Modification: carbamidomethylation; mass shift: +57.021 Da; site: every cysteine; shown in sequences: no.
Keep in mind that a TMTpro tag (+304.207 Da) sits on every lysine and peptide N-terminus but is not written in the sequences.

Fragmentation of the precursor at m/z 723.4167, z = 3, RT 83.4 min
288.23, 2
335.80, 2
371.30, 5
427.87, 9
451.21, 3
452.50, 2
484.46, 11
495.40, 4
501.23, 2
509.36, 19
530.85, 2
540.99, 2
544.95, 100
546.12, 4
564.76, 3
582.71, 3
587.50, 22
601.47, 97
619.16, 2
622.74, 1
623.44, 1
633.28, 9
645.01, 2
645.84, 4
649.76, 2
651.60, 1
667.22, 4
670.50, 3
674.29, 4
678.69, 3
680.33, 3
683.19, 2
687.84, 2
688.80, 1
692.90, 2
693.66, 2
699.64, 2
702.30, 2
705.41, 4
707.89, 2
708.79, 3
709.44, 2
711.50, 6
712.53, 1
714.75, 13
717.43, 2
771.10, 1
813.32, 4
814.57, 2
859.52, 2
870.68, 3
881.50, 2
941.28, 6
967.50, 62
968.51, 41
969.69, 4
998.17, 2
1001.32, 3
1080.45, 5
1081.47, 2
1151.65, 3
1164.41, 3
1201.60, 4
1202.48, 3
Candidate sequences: {"LDHALYALPGPTIVDLR": 0.99}
PTMs: only the fixed ones | Molecular formula: C94[13C]7H163N23[15N]2O27 | Monoisotopic mass: 2167.2326 Da | Mass error: -2.0 ppm | Matched intensity: 73% | Cleavages seen: 9 of 16 | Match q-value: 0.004 | Protein's organism: Homo sapiens | Observed mass: 2167.228 Da | Stretches of unproven order: L1-H3, P11-D15, L16-R17
Interpreted peaks:
288.23, 2 y2
335.80, 2 b3^2+
371.30, 5 b4^2+
427.87, 9 b5^2+
451.21, 3 ?
452.50, 2 ?
484.46, 11 y9^2+
495.40, 4 ?
501.23, 2 ?
509.36, 19 b6^2+
530.85, 2 ?
540.99, 2 y10^2+
544.95, 100 b7^2+
546.12, 4 ?
564.76, 3 ?
582.71, 3 ?
587.50, 22 ?
601.47, 97 b8^2+
619.16, 2 ?
622.74, 1 ?
623.44, 1 ?
633.28, 9 ?
645.01, 2 ?
645.84, 4 ?
649.76, 2 b9^2+
651.60, 1 ?
667.22, 4 ?
670.50, 3 ?
674.29, 4 ?
678.69, 3 ?
680.33, 3 ?
683.19, 2 ?
687.84, 2 ?
688.80, 1 ?
692.90, 2 ?
693.66, 2 ?
699.64, 2 ?
702.30, 2 ?
705.41, 4 ?
707.89, 2 ?
708.79, 3 ?
709.44, 2 ?
711.50, 6 ?
712.53, 1 ?
714.75, 13 y13^2+
717.43, 2 ?
771.10, 1 ?
813.32, 4 y7
814.57, 2 ?
859.52, 2 ?
870.68, 3 ?
881.50, 2 ?
941.28, 6 ?
967.50, 62 y9
968.51, 41 y9 isotope
969.69, 4 ?
998.17, 2 ?
1001.32, 3 ?
1080.45, 5 y10
1081.47, 2 y10 isotope
1151.65, 3 y11
1164.41, 3 ?
1201.60, 4 b8
1202.48, 3 b8 isotope

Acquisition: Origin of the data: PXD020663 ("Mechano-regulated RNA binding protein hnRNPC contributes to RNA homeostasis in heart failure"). The material is from Homo sapiens. Digested with trypsin. Spectra were recorded on Orbitrap Fusion Lumos using CID fragmentation. Fragment masses are of low resolution, good to about 0.5 m/z.